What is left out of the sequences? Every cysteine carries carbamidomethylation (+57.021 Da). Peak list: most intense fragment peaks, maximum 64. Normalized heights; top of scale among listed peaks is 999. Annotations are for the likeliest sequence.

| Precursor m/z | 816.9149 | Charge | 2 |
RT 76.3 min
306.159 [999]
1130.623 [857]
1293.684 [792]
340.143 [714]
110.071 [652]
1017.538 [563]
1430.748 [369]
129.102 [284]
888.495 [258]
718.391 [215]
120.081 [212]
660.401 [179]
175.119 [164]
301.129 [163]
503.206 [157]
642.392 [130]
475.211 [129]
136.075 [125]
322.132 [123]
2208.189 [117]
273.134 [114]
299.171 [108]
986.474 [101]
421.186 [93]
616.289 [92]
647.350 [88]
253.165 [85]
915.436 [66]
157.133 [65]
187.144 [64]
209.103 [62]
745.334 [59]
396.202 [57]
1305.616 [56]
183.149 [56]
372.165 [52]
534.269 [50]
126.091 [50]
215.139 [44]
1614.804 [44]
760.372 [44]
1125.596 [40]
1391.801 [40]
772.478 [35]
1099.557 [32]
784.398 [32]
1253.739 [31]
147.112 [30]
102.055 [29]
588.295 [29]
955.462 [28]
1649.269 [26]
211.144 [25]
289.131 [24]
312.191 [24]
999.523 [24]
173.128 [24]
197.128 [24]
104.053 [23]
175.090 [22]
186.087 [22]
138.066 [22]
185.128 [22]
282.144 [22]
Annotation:
mz,ion
102.055,Imm-E
104.053,Imm-M
110.071,Imm-H
126.091,Imm-K(ac)-NH3
136.075,Imm-Y
157.133,int. AL-CO
175.090,a2
175.119,y1
185.128,int. AL
209.103,int. AH
273.134,int. HY-CO
289.131,y2-NH3
301.129,int. HY
306.159,y2
322.132,b3-H2O
340.143,b3
372.165,int. AHY
421.186,y3
475.211,a4
503.206,b4
534.269,y4
588.295,a5
616.289,b5
647.350,y5
718.391,y6
745.334,b6
888.495,y7
915.436,b7
986.474,b8
999.523,y8-H2O
1017.538,y8
1099.557,b9
1130.623,y9
1293.684,y10
1430.748,y11
Proposed sequence: MAHYLEK(ac)ALLDMR
Est. probability: 0.99
PTMs: acetylation on K7
Intensity explained: 79%
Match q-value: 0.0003
Protein match: Carnitine O-acetyltransferase (Crat, P47934)
Location: 603-615
Protein's organism: Mus musculus

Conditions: The sample originates from Mus musculus. Conditions of this sample: genotype: PABPN1 knockdown (shRNA); extract: acetyl-lysine peptide enrichment. The protease here was trypsin. The mass spectrometer was Q Exactive.